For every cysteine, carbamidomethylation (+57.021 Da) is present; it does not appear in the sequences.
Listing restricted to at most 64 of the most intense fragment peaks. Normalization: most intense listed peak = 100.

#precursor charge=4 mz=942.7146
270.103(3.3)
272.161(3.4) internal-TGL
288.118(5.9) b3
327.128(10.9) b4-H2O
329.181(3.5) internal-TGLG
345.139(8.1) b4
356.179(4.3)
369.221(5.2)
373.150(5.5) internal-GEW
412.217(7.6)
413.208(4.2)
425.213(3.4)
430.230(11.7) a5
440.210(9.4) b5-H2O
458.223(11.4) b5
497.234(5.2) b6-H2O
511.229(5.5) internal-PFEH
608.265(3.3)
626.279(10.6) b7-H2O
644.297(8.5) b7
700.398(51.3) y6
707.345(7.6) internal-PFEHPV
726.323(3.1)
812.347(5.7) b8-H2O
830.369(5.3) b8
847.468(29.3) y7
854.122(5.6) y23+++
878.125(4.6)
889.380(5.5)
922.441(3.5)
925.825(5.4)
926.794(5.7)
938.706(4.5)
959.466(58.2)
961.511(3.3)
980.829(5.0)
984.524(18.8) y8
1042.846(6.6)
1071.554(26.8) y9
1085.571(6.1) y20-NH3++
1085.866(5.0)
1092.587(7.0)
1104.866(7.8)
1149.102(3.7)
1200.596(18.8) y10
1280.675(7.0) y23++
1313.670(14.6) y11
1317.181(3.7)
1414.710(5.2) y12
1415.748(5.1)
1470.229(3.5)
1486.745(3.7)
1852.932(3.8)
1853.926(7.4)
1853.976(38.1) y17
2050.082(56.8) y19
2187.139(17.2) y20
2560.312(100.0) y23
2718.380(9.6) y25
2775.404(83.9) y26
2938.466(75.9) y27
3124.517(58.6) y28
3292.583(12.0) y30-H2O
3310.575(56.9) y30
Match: GETGLGEWYGSAPFEHPVPASLATLESHFPSLLDR, probability 0.99
Mods: none
Calculated monoisotopic mass: 3766.8267 Da
Mass error: +0.7 ppm
Bond coverage: 18 of 34
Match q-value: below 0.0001
Species: Sordaria macrospora
Observed mass: 3766.829 Da
Residues the ladder does not order: G1-T3, G6-E7, S11-A12, P13-E15, P17-V18, P19-A23, P30-R35

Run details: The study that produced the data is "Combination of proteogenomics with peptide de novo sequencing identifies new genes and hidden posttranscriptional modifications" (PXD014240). organism=Sordaria macrospora. Recorded for this sample: strain: R19027 (wild type); genotype: wild type; genome: PRJNA391581; material: mycelium; time: 7 days; medium: BMM liquid medium; method: trypsin digestion, pH 8. Proteolytic enzyme: trypsin.